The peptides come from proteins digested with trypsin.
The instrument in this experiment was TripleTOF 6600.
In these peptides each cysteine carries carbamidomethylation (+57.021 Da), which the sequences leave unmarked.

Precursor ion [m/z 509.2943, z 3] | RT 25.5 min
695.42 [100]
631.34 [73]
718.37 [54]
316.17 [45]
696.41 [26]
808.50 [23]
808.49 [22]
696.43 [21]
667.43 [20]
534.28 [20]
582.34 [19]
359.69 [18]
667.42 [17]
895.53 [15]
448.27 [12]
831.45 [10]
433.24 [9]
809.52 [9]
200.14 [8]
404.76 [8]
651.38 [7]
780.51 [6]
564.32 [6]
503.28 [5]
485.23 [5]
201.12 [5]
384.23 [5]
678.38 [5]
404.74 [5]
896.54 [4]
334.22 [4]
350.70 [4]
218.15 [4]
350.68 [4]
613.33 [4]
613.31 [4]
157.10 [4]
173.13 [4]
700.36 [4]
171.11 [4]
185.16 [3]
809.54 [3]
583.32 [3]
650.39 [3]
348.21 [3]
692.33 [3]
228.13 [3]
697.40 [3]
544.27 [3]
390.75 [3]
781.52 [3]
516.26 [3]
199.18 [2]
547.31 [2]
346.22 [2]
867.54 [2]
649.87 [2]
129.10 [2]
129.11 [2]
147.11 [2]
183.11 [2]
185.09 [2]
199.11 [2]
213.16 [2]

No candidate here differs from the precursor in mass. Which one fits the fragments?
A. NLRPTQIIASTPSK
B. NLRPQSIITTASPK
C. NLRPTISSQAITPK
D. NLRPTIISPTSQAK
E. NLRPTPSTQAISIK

(D)

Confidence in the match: 99%
Ion assignments:
695.42	b6+
631.34	y6+
718.37	y7+
316.17	y6++
696.41	b6+ iso1
808.50	b7+
696.43	b6+ iso1
534.28	y5+
582.34	b5+
359.69	y7++
667.42	a6+
895.53	b8+
448.27	b8++
831.45	y8+
433.24	y4+
809.52	b7+ iso1
200.14	a2+
404.76	b7++
780.51	a7+
564.32	b5-H2O+
503.28	prec-H2O+++
485.23	internal-PTSQA
201.12	y2-NH3+
384.23	b3+
678.38	b6-NH3+
896.54	b8+ iso1
218.15	y2+
350.68	y7-H2O++
613.33	y6-H2O+
157.10	internal-SP-CO
700.36	y7-H2O+
171.11	internal-PT-CO
348.21	b6++
228.13	b2+
697.40	y13-H2O++
781.52	a7+ iso1
547.31	b10++
867.54	a8+
649.87	y12++
129.10	y1-H2O+
147.11	y1+
185.09	internal-SP
199.11	internal-PT